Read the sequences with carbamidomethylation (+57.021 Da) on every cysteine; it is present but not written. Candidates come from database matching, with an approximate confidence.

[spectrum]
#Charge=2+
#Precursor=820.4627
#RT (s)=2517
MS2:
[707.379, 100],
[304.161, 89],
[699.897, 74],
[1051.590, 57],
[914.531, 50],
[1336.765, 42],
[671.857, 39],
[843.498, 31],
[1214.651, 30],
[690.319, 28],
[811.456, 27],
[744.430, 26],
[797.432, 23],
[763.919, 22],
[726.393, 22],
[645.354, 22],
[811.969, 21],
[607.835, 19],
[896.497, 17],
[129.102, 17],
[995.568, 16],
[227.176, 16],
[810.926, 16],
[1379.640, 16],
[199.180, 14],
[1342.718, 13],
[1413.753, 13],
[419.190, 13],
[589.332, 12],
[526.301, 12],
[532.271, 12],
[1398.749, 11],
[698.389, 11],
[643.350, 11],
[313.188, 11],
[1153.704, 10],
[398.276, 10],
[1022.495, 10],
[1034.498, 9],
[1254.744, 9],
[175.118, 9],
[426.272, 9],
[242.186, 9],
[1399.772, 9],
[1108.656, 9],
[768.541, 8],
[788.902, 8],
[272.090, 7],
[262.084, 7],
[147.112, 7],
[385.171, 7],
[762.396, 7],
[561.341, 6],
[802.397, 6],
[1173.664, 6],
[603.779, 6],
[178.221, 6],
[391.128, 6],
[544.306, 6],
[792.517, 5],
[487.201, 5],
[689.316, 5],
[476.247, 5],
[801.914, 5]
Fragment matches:
175.12 → y1 +R
304.16 → y2 +E
419.19 → y3 +D
532.27 → y4 +L
645.35 → y5 +L
744.43 → y6 +V
843.50 → y7 +V
914.53 → y8 +A
1051.59 → y9 +H
526.30 → y9 2+
1214.65 → y10 +Y
607.84 → y10 2+
643.35 → y11 2+ +A
1342.72 → y12 +G
671.86 → y12 2+
1413.75 → y13 +A
707.38 → y13 2+
763.92 → y14 2+ +L
227.18 → b2 +LL
426.27 → b5 +AGA
589.33 → b6 +Y
726.39 → b7 +H
797.43 → b8 +A
896.50 → b9 +V
995.57 → b10 +V
1108.66 → b11 +L
1336.77 → b13 +LD
199.18 → a2
398.28 → a5
561.34 → a6
811.46 → p-H2O 2+
313.19 → int. LAGA
Call: LLAGAYHAVVLLDER - almost certain, 99%
PTMs: none | Molecular formula: C75H122N20O21 | Precursor neutral mass: 1638.911 Da

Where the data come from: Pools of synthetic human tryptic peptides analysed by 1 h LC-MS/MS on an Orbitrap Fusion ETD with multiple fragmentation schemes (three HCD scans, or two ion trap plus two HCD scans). Sample details: run type: standard. For these spectra the fragmentation method was HCD. No biological sample was used; the peptides were synthesised.